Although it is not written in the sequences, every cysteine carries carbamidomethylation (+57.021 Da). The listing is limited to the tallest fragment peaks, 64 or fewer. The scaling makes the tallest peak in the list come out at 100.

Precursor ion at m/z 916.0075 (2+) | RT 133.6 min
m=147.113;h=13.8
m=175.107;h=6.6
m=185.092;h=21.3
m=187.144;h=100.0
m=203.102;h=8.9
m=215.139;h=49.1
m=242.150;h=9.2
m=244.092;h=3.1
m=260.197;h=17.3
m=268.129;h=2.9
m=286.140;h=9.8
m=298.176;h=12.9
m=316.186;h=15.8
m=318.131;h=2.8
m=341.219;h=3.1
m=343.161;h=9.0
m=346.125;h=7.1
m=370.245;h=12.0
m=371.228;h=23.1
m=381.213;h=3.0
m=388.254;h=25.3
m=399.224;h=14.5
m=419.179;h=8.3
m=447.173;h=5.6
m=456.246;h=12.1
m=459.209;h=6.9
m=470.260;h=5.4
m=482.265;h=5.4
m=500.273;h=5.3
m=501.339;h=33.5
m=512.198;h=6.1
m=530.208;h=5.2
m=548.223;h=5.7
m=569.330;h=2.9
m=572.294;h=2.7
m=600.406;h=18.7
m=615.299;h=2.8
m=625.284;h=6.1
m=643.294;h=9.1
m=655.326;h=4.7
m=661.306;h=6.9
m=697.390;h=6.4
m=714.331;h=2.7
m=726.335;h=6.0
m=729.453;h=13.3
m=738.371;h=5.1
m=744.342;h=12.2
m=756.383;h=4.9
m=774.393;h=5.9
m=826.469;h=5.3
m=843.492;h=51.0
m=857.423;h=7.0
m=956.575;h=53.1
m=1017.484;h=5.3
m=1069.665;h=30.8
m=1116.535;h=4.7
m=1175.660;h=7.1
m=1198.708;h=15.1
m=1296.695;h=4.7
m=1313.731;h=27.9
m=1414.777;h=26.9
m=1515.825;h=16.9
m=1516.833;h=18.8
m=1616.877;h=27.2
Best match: TITTTDELLNEVIQLK [secure]
Mods: none | Matched intensity: 87% | Cleavages seen: 14 of 15 | Observed mass: 1830.000 Da | Residues whose order the peaks leave open: T1-I2
Peak annotations: 147.113 -> y1+, 260.197 -> y2+, 388.254 -> y3+, 501.339 -> y4+, 600.406 -> y5+, 729.453 -> y6+, 843.492 -> y7+, 956.575 -> y8+, 1069.665 -> y9+, 1198.708 -> y10+, 1313.731 -> y11+, 1414.777 -> y12+, 1515.825 -> y13+, 1616.877 -> y14+, 215.139 -> b2+, 316.186 -> b3+, 370.245 -> y3-H2O+, 371.228 -> y3-NH3+, 826.469 -> y7-NH3+, 1296.695 -> y11-NH3+, 298.176 -> b3-H2O+, 399.224 -> b4-H2O+, 500.273 -> b5-H2O+, 615.299 -> b6-H2O+, 744.342 -> b7-H2O+, 857.423 -> b8-H2O+, 187.144 -> a2+, 175.107 -> int. TT-CO, 185.092 -> int. TT-H2O, 203.102 -> int. TT, 242.150 -> int. IQ, 244.092 -> int. NE, 318.131 -> int. TTD, 341.219 -> int. LLN, 343.161 -> int. NEV, 346.125 -> int. TDE, 419.179 -> int. TTTD, 447.173 -> int. TTDE, 456.246 -> int. LNEV, 459.209 -> int. TDEL, 470.260 -> int. ELLN, 1516.833 -> y13+ iso1

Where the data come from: Experimental condition: organism: Bdellovibrio bacteriovorus; material: cells; extract: whole cell extract; method: Q Exactive, HCD, 120 min gradient. Proteolytic enzyme: trypsin. The data were collected using HCD fragmentation.